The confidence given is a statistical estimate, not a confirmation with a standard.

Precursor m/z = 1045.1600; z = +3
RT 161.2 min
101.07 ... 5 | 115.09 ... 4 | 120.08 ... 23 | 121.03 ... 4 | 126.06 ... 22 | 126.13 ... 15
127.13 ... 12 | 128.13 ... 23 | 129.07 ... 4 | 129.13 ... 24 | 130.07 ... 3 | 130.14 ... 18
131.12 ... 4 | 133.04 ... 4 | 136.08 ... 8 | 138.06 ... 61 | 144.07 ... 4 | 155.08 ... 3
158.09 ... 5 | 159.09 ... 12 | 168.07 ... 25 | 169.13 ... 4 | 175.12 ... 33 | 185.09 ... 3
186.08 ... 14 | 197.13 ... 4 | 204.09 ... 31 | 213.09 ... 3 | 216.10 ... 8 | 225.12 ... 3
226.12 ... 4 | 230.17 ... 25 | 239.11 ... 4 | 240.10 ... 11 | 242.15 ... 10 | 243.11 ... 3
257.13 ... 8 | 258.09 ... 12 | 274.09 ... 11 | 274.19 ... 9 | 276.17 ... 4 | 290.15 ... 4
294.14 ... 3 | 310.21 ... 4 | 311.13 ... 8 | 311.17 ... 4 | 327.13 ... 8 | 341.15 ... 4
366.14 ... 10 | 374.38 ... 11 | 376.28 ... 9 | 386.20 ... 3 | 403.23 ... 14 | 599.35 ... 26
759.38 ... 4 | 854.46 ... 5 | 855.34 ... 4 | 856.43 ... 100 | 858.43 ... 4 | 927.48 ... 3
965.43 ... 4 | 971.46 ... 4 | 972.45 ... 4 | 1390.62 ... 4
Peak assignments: 175.12 = y1 +R; 290.15 = y2 +D; 403.23 = y3 +L; 599.35 = y5 +PV; 759.38 = y6 +C[Carbamidomethyl]; 856.43 = y7 +P; 971.46 = y8 +D; 242.15 = b2 +LQ; 158.09 = y1-NH3; 386.20 = y3-NH3; 225.12 = b2-NH3; 310.21 = internal-PVL; 341.15 = internal-QDP; 101.07 = imm. Q; 120.08 = imm. F; 133.04 = imm. C(cam); 159.09 = imm. W
Match: LQETSNWLLSQQQADGSFQDPC[Carbamidomethyl]PVLDR at M+1
Confidence in the match: possible
Other contenders: LQETSN[Deamidated]WLLSQQQADGSFQDPC[Carbamidomethyl]PVLDR (unlikely); LQETSNWLLSQQQ[Deamidated]ADGSFQDPC[Carbamidomethyl]PVLDR (unlikely); LQETSNWLLSQQ[Deamidated]QADGSFQDPC[Carbamidomethyl]PVLDR (unlikely)
Species: Homo sapiens

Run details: The sample comes from Homo sapiens. Recorded for this sample: material: induced sputum supernatant. enzyme=trypsin. Fragmentation type: HCD.